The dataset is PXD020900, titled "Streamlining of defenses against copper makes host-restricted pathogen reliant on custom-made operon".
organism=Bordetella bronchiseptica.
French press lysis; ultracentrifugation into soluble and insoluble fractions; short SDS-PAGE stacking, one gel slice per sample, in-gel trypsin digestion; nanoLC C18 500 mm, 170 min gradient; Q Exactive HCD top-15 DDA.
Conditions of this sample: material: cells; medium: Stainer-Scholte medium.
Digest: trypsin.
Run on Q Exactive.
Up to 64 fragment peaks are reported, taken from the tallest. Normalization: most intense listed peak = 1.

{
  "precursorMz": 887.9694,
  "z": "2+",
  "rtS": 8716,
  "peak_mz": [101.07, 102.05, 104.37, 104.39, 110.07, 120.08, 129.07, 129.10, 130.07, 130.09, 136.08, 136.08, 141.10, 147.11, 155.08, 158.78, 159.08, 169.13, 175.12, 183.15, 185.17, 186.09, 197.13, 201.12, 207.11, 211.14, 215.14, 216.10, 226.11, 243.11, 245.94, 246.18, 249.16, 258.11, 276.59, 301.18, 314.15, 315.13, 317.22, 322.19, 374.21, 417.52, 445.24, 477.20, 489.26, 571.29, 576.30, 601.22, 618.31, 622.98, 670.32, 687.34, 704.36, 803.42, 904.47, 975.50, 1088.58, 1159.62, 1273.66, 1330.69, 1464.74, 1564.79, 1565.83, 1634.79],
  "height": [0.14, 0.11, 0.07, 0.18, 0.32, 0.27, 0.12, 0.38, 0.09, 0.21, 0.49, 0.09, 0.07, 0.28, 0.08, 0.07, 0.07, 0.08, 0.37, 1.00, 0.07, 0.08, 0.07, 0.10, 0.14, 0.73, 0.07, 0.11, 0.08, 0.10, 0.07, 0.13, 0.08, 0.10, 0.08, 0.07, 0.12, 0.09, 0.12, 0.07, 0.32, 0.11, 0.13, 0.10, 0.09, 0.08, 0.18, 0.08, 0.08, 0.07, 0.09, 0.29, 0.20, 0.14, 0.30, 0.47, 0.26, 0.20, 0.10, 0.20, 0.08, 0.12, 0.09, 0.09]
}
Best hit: PIYAGNAIATVQSGDAVK
Confidence: high, 99%
Competing matches: nothing close
Modified residues: none; Elemental formula: C78H127N21O26; Monoisotopic mass: 1773.9261 Da; Explained intensity: 66%; Bonds covered: 15 of 17; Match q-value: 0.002; From protein: Electron transfer flavoprotein FAD-binding domain protein (etfA_2, A0ABR4RA79); Species: Bordetella bronchiseptica
Peak labels: imm Q (101.07) | internal-AG (129.07) | y1-H2O (129.10) | y1-NH3 (130.09) | imm Y (136.08) | y1 (147.11) | a2 (183.15) | internal-NA (186.09) | internal-TV (201.12) | b2 (211.14) | internal-QS (216.10) | internal-AGN (243.11) | y2 (246.18) | internal-AGNA (314.15) | y3 (317.22) | b3 (374.21) | b4 (445.24) | y5 (489.26) | y6 (576.30) | b7-NH3 (670.32) | b7 (687.34) | y7 (704.36) | y8 (803.42) | y9 (904.47) | y10 (975.50) | y11 (1088.58) | y12 (1159.62) | y13 (1273.66) | y14 (1330.69) | y16 (1564.79)